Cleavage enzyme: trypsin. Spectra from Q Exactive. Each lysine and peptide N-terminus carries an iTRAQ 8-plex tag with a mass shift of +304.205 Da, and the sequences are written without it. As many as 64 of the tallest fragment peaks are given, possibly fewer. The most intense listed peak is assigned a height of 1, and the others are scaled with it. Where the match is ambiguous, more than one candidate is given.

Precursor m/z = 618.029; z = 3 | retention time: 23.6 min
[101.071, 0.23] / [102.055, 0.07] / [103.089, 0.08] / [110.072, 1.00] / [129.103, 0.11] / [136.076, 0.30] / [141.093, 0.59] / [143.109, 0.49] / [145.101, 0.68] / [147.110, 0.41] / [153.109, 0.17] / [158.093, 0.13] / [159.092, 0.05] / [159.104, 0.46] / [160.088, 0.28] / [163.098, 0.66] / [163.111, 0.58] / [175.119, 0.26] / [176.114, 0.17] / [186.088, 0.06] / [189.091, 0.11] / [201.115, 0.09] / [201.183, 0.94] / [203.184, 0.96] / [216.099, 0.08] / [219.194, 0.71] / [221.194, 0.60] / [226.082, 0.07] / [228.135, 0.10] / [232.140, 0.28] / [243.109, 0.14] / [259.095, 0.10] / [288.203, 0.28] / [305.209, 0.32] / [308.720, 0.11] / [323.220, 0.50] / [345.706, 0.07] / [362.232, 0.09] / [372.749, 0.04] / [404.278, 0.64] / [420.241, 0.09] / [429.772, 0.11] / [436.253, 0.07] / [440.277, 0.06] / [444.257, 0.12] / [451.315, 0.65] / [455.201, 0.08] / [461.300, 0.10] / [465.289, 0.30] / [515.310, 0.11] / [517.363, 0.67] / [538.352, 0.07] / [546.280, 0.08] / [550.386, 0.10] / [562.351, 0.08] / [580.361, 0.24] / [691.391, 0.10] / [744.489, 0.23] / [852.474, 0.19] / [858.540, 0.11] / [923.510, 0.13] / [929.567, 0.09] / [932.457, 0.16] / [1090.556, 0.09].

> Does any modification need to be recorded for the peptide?
The answer is no.

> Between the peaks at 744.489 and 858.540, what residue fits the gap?
Peak-to-peak difference 114.051; matches asparagine (N), residue mass 114.043.

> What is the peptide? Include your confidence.
  VLVQNAAGSQEK (confident)

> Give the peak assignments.
b2 517.363
y1 451.315
b1 404.278
tag ion 305.209
y2 580.361
imm. Q 101.071
b4 744.489
y5 852.474
y6 923.510
b5 858.540
y3-NH3 691.391
b6 929.567
y8-NH3++ 546.280
y2-H2O 562.351
y3-H2O++ 345.706
imm. E 102.055

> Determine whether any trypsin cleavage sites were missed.
None present.

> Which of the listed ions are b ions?
b1, b2, b4, b5 and b6.